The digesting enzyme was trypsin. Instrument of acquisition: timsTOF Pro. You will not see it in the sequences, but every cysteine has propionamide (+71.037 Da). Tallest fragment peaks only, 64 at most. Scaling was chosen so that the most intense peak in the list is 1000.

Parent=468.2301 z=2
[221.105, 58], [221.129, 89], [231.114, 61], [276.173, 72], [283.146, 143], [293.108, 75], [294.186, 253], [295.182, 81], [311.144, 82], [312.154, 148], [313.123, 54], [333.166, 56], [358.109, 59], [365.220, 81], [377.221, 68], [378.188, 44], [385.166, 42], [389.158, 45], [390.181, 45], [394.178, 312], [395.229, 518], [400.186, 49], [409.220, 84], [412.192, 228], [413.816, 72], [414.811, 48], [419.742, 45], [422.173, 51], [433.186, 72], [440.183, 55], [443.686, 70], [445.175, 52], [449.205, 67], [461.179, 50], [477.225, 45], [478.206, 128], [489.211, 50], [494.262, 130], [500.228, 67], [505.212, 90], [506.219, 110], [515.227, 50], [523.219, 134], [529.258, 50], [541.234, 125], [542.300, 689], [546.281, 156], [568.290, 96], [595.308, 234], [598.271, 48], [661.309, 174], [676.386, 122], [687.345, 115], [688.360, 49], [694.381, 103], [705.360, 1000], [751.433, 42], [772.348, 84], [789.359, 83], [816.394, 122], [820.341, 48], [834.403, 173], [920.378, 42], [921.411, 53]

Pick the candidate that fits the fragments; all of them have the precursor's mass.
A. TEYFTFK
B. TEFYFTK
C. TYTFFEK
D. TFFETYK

A, that is, TEYFTFK.

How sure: 99%
Ions assigned:
294.186  y2 +FK
395.229  y3 +T
542.300  y4 +F
705.360  y5 +Y
834.403  y6 +E
541.234  b4
789.359  b6 +TF
276.173  y2-H2O
377.221  y3-H2O
687.345  y5-H2O
816.394  y6-H2O
523.219  b4-H2O
422.173  internal EYF-H2O
440.183  internal EYF